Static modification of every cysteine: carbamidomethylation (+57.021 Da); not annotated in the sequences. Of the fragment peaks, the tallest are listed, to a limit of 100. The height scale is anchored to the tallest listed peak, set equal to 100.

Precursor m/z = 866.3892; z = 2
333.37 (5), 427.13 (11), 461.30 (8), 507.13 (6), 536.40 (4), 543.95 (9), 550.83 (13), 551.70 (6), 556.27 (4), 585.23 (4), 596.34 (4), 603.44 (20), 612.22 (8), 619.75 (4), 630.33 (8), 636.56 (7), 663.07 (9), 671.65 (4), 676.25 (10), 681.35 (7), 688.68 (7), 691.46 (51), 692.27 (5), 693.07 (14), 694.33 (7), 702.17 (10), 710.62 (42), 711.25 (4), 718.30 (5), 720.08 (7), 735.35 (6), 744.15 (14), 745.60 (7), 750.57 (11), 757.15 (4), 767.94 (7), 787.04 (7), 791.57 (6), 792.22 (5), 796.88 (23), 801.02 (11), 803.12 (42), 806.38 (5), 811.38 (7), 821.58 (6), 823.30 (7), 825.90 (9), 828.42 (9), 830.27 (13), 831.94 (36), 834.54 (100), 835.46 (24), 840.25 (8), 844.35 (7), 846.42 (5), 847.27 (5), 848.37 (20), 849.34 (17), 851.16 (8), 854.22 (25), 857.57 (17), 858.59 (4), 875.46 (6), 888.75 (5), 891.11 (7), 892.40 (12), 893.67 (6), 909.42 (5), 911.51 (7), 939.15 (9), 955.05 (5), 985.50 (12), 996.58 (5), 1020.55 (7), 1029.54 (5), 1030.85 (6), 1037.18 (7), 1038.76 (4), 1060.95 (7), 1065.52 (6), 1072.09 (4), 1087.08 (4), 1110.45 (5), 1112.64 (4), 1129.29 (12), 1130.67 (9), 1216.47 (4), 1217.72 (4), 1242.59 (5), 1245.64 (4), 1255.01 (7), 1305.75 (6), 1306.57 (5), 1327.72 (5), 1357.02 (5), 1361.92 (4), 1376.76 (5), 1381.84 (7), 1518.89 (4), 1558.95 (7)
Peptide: (+42.01)-AELAEM(+15.99)HAAM(+15.99)PTTER
Confidence: confident, 99%
Elemental formula: C70H114N20O27S2 | Calculated monoisotopic mass: 1730.7604 Da | Error: +2.0 ppm | Backbone bonds with an ion: 8 of 14 | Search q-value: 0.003 | Species: Ceratopteris richardii | Observed mass: 1730.764 Da
Fragment ions:
| m/z | ion |
|---|---|
| 603.44 | y5 |
| 857.57 | p-H2O²⁺ |
| 1129.29 | b10 |
| 892.40 | y8 |
| 801.02 | y14-H2O²⁺ |
| 750.57 | y6 |
| 427.13 | b4 |
| 840.25 | b7 |
| 911.51 | b8 |
| 875.46 | y8-NH3 |
| 1029.54 | y9 |
| 1327.72 | b12 |
| 556.27 | b5 |
| 585.23 | y5-H2O |

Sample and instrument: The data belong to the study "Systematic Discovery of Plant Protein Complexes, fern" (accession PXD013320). Organism: Ceratopteris richardii. Conditions of this sample: run type: fraction series; material: frond extract; extract: native extract, size exclusion chromatography. The digesting enzyme was trypsin. Which instrument? Orbitrap Fusion. MS2 resolution: low (0.5 m/z tolerance).